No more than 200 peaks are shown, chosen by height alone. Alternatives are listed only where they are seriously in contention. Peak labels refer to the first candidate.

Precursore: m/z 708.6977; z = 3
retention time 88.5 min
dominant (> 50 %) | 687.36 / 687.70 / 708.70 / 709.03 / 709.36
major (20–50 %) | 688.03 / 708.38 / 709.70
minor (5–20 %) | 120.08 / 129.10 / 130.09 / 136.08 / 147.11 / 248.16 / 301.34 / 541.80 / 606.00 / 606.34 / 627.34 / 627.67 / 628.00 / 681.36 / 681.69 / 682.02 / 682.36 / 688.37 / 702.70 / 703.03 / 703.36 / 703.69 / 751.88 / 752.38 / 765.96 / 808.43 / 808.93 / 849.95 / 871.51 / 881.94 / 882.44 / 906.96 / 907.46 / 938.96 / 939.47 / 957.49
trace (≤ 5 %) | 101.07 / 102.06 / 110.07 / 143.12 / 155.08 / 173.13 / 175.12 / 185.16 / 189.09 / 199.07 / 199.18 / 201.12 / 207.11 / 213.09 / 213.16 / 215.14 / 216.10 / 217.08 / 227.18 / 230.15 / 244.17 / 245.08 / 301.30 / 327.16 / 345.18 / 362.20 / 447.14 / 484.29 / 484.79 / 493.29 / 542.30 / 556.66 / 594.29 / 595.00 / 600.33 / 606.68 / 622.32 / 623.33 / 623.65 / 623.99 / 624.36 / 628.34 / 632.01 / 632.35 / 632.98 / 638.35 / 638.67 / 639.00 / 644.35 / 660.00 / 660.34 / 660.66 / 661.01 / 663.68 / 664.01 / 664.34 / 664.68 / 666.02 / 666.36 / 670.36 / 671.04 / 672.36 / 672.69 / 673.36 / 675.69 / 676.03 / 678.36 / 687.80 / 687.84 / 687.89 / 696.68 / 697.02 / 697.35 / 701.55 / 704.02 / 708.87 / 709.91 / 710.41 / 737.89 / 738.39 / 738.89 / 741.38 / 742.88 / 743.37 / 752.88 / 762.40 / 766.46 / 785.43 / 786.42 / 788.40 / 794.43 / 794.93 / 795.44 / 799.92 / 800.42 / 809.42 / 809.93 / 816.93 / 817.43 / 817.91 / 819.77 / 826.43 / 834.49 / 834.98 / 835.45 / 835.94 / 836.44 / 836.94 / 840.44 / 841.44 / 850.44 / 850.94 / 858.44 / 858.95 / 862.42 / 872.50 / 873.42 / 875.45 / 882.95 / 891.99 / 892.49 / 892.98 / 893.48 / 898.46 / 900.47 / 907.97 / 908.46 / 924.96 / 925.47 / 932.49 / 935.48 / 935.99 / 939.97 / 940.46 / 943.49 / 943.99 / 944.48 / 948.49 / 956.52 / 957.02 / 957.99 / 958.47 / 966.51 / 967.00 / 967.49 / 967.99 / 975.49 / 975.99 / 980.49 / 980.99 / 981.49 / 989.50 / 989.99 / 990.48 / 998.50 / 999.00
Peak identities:
ion	m/z
precursor+++ isotope	709.03
precursor+++	708.70
b11++	687.36
precursor+++ 2nd isotope	709.36
precursor+++ 3rd isotope	709.70
y1-H2O	129.10
b12++	751.88
y1	147.11
precursor-H2O+++ isotope	703.03
y15+++	627.34
precursor-H2O+++ 2nd isotope	703.36
precursor-H2O+++	702.70
b12++ isotope	752.38
y15+++ isotope	627.67
y1-NH3	130.09
b13++	808.43
b13++ isotope	808.93
b9++	541.80
b6-NH3	681.36
b14++	881.94
b14++ isotope	882.44
y2	248.16
b15++	938.96
y15+++ 2nd isotope	628.00
imm(Y)	136.08
b6-NH3 isotope	682.36
precursor-H2O+++ 3rd isotope	703.69
b15++ isotope	939.47
b9++ isotope	542.30
a1	102.06
y3	362.20
b14++ 2nd isotope	882.95
b16++ isotope	989.99
b13++ 2nd isotope	809.42
b12++ 2nd isotope	752.88
b15++ 2nd isotope	939.97
y15+++ 3rd isotope	628.34
b12-NH3++	743.37
b16-H2O++	980.49
y5	622.32
imm(Q)	101.07
y14-NH3++	875.45
b16++	989.50
b2	245.08
b15++ 3rd isotope	940.46
y5 isotope	623.33
a2	217.08
b13-NH3++ isotope	800.42
b12-H2O++	742.88
b11-H2O++	678.36
b16-H2O++ isotope	980.99
y2-H2O	230.15
y3-NH3	345.18
b16-H2O++ 2nd isotope	981.49
internal NT	216.10
b8++	484.29
b13-NH3++	799.92
b14-NH3++	873.42
internal LL-CO	199.18
internal LL	227.18
b8++ isotope	484.79
Hits:
1. EDLARLLRDYQELM(ox)NTK [99%]
Mods: oxidation on M14; Chemical formula: C90H150N26O31S; Observed mass: 2123.071 Da

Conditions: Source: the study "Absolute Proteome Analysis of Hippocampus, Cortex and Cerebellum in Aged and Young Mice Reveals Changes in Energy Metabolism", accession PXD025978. Species of origin: Mus musculus. Conditions of this sample: strain: C57BL/10J; extract: SDS lysate, MED FASP LysC and trypsin digest. The proteins had been digested by trypsin. Acquisition details: instrument Q Exactive HF, fragmentation HCD.